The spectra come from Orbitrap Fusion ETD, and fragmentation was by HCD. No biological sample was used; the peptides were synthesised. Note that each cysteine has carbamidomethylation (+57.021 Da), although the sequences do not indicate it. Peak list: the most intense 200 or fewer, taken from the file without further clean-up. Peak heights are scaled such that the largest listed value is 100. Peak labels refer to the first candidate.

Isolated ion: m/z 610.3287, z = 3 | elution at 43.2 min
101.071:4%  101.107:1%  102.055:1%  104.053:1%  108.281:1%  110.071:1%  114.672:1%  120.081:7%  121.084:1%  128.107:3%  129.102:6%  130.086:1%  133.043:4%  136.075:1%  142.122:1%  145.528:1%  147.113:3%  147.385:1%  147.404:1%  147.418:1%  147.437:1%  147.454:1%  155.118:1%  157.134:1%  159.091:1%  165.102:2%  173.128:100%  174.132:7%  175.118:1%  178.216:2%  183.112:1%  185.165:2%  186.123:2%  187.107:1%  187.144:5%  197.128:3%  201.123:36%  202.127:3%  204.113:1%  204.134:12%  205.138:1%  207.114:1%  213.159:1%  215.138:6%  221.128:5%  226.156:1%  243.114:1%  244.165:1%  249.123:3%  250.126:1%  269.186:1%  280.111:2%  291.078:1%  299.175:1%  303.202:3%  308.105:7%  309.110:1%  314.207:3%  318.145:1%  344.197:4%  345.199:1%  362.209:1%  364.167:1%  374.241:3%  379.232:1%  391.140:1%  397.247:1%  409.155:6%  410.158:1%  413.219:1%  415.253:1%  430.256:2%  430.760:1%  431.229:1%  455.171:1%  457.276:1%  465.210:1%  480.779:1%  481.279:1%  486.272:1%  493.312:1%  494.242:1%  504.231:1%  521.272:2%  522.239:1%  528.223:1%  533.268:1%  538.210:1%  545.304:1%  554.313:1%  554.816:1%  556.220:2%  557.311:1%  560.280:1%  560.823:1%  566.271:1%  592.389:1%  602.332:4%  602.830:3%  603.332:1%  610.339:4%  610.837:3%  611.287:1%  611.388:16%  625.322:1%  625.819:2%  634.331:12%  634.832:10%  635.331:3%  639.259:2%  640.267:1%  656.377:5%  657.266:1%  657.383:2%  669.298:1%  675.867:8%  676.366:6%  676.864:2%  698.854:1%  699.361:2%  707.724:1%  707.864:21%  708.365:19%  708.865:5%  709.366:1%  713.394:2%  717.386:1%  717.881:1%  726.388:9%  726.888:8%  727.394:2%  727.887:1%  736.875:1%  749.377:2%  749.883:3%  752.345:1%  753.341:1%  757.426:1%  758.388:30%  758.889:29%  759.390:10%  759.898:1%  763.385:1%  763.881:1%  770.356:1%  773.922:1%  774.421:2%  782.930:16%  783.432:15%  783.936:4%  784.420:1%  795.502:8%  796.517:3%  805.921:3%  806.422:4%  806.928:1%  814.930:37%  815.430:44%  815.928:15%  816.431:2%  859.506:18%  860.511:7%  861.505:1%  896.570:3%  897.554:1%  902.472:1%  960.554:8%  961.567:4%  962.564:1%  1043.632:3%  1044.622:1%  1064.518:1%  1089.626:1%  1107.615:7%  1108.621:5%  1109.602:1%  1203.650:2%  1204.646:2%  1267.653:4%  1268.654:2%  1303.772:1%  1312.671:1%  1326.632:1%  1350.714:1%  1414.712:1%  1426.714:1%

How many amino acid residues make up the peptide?
It contains 16 residues.

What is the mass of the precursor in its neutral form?
Mass (neutral) 1827.964 Da, computed as (m/z − 1.00728) × 3.

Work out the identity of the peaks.
- 101.107: immonium K
- 104.053: immonium M
- 120.081: immonium F
- 121.084: immonium F 13C
- 129.102: y1-H2O
- 130.086: y1-NH3
- 133.043: immonium C(cam)
- 147.113: y1
- 173.128: a2
- 174.132: a2 13C
- 183.112: b2-H2O
- 185.165: int(VI-CO)
- 186.123: y2-H2O
- 187.107: y2-NH3
- 187.144: int(IT-CO)
- 197.128: int(IT-H2O)
- 201.123: b2
- 202.127: b2 13C
- 204.134: y2
- 205.138: y2 13C
- 213.159: int(VI)
- 215.138: int(IT)
- 221.128: int(TF-CO)
- 226.156: int(PK)
- 249.123: int(TF)
- 250.126: int(TF) 13C
- 280.111: int(FC-CO)
- 303.202: y3
- 308.105: int(FC)
- 309.110: int(FC) 13C
- 314.207: b3
- 318.145: int(M[Oxidation]AV)
- 344.197: int(ITF-H2O)
- 345.199: int(ITF-H2O) 13C
- 362.209: int(ITF)
- 374.241: y4
- 391.140: int(TFC-H2O)
- 397.247: b4-H2O
- 409.155: int(TFC)
- 410.158: int(TFC) 13C
- 415.253: b4
- 430.256: y8++
- 430.760: y8++ 13C
- 431.229: int(LM[Oxidation]AV)
- 455.171: int(FCF)
- 457.276: y5-CH4SO
- 480.779: y9++
- 481.279: y9++ 13C
- 486.272: int(PKLM[Oxidation])
- 521.272: y5
- 522.239: int(ITFC)
- 545.304: y10-H2O++
- 554.313: y10++
- 554.816: y10++ 13C
- 556.220: int(TFCF)
- 557.311: int(PKLM[Oxidation]A)
- 602.332: y11-CH4SO++
- 602.830: y11-CH4SO++ 13C
- 603.332: y11-CH4SO++ 13C2
- 625.322: y11-H2O++
- 625.819: y11-NH3++
- 634.331: y11++
- 634.832: y11++ 13C
- 635.331: y11++ 13C2
- 656.377: int(PKLM[Oxidation]AV)
- 657.383: int(PKLM[Oxidation]AV) 13C
- 675.867: y12-CH4SO++
- 676.366: y12-CH4SO++ 13C
- 676.864: y12-CH4SO++ 13C2
- 698.854: y12-H2O++
- 699.361: y12-H2O++ 13C
- 707.864: y12++
- 708.365: y12++ 13C
- 708.865: y12++ 13C2
- 709.366: y12++ 13C3
- 726.388: y13-CH4SO++
- 726.888: y13-CH4SO++ 13C
- 727.394: y13-CH4SO++ 13C2
- 727.887: y13-CH4SO++ 13C3
- 749.377: y13-H2O++
- 749.883: y13-H2O++ 13C
- 758.388: y13++
- 758.889: y13++ 13C
- 759.390: y13++ 13C2
- 759.898: y13++ 13C3
- 782.930: y14-CH4SO++
- 783.432: y14-CH4SO++ 13C
- 783.936: y14-CH4SO++ 13C2
- 795.502: y8-CH4SO
- 796.517: y8-CH4SO 13C
- 805.921: y14-H2O++
- 806.422: y14-NH3++
- 806.928: y14-NH3++ 13C
- 814.930: y14++
- 815.430: y14++ 13C
- 815.928: y14++ 13C2
- 816.431: y14++ 13C3
- 859.506: y8
- 860.511: y8 13C
- 861.505: y8 13C2
- 960.554: y9
- 961.567: y9 13C
- 962.564: y9 13C2
- 1043.632: y10-CH4SO
- 1044.622: y10-CH4SO 13C
- 1107.615: y10
- 1108.621: y10 13C
- 1203.650: y11-CH4SO
- 1204.646: y11-CH4SO 13C
- 1267.653: y11
- 1268.654: y11 13C
- 1350.714: y12-CH4SO
- 1414.712: y12

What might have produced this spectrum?
* TVITFCFTPKLM[Oxidation]AVGK	secure